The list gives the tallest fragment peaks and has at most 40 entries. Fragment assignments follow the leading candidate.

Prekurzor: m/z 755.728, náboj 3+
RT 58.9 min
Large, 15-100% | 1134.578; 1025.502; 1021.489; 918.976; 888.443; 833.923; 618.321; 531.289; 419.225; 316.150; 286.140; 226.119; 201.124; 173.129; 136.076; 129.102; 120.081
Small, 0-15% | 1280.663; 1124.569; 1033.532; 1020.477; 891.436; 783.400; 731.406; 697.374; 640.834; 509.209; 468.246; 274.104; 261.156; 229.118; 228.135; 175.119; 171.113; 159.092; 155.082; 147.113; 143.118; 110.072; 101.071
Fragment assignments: 110.072 immonium H, 129.102 y(1)-H2O, 143.118 int(LG-CO), 147.113 y(1), 171.113 int(LG), 173.129 a(2), 201.124 b(2), 229.118 int(DL), 261.156 y(2), 274.104 int(TGD), 286.140 int(DLG), 316.150 b(3), 419.225 y(4), 468.246 b(5)-H2O, 640.834 y(13)++, 697.374 y(14)++, 783.400 y(16)++, 833.923 y(17)++, 888.443 y(9), 918.976 y(19)++, 1025.502 y(10), 1124.569 y(11), 1280.663 y(13)
Best candidate: TVDLGLTGDLGVVHPSLGDSANK
Confidence: 99%
Modified residues: none; Formula: C97H161N27O35; Calculated mass: 2264.1648 Da; Intensity explained: 68%; Bonds covered: 13 of 22; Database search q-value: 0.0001; Source protein: Complex I assembly factor ACAD9, mitochondrial (Acad9, Q8JZN5); Species: Mus musculus; Observed mass: 2264.162 Da

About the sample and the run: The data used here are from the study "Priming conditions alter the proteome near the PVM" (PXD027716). Origin (species): Mus musculus. Conditions of this sample: strain: T. gondii ME49 expressing GFP and luciferase; material: bone marrow-derived dendritic cells; treatment: Toxoplasma gondii infection; time: 2 h post-infection. Protease used: trypsin. Fragmentation: HCD; instrument: Q Exactive HF.